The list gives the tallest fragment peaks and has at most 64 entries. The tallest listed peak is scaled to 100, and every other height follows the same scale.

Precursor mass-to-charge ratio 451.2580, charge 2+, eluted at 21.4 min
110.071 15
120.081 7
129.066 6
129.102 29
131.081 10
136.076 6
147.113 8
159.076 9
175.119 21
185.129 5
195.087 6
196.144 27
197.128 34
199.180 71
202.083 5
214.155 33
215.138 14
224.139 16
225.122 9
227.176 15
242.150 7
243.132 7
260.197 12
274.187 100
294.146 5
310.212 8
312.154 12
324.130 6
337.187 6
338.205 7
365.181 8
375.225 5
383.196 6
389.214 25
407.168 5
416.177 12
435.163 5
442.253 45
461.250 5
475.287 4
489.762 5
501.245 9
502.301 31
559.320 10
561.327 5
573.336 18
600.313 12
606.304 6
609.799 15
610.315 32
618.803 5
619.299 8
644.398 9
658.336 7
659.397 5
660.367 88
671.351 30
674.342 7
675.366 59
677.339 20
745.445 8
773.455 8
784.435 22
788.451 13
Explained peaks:
| m/z | ion |
|---|---|
| 274.187 | y(2) |
| 660.367 | y(6) |
| 442.253 | precursor-H2O++ |
| 214.155 | a(2) |
| 610.315 | b(6)-H2O |
| 502.301 | y(4) |
| 389.214 | y(3) |
| 175.119 | y(1) |
| 573.336 | y(5) |
| 224.139 | b(2)-H2O |
| 312.154 | b(3)-NH3 |
| 131.081 | internal SA-CO |
| 225.122 | b(2)-NH3 |
| 159.076 | internal SA |
| 773.455 | y(7) |
| 242.150 | b(2) |
| 383.196 | b(4)-NH3 |
| 185.129 | internal AL |
Top candidate: QLSALDVR (99%)
Formula: C38H68N12O13
Monoisotopic mass: 900.5029 Da
Error: -1.6 ppm
Bonds covered: 7 of 7
Order not shown by the fragments: none
Likely co-fragmented peptide: IEEGHLAVYYR, charge 3, m/z 450.57; its peaks: b(2) 243.132, y(3) 501.245, y(4) 600.313, y(5) 671.351, y(6) 784.435

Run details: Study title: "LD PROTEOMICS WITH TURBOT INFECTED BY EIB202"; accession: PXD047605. The sample originates from Scophthalmus maximus. Proteins were cut into peptides with trypsin. The measurements used Q Exactive HF as the mass spectrometer and HCD for fragmentation.